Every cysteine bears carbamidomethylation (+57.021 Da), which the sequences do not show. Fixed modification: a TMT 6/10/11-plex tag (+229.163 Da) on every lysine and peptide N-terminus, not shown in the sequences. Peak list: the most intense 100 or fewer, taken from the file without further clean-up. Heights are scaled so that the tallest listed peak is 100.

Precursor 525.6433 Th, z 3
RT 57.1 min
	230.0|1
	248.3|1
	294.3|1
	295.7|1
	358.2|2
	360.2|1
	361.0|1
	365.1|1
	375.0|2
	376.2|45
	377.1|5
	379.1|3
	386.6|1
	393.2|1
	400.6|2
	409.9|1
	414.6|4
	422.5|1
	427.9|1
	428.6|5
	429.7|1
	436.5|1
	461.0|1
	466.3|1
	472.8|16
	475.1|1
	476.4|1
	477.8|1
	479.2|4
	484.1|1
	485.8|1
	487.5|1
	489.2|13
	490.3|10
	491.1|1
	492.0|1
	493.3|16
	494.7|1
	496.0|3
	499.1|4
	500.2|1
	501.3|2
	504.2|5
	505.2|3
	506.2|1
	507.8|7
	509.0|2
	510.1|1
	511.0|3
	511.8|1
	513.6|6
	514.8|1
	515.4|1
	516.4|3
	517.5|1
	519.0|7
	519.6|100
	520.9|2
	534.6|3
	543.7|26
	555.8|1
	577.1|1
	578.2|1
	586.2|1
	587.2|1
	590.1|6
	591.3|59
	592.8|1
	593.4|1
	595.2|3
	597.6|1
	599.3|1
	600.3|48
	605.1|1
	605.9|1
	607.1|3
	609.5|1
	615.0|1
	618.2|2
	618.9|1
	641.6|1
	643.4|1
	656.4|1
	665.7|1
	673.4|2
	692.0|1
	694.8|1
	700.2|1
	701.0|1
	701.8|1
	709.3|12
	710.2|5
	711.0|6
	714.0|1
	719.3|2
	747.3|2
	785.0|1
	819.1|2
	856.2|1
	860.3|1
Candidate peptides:
- QQVEAAETIK (confidence 99%)
Formula: C63[13C]8H121N15[15N]2O22
Theoretical neutral mass: 1573.9081 Da
Precursor error: -0.0 ppm
Explained intensity: 65%
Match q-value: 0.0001
Protein: Microtubule-actin cross-linking factor 1, isoforms 6/7 (Macf1, Q69ZZ9)
Residues: 1961-1970
Organism: Mus musculus
Measured neutral mass: 1573.908 Da
Stretches of unproven order: Q1-V3, E4-A6
Explained peaks: y1 = 376.2; y1 13C = 377.1; b6^2 = 428.6; y2 = 489.2; b7^2 = 493.3; y7^2 = 496.0; precursor-H2O^3 = 519.6; b8-H2O^2 = 534.6; b8^2 = 543.7; y3 = 590.1; b9-H2O^2 = 591.3; b9^2 = 600.3

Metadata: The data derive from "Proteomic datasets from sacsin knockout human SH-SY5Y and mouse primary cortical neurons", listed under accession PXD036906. The sample under study is from Mus musculus. Proteins were digested with trypsin. The fragments were produced by CID. Fragment masses are of low resolution, good to about 0.5 m/z.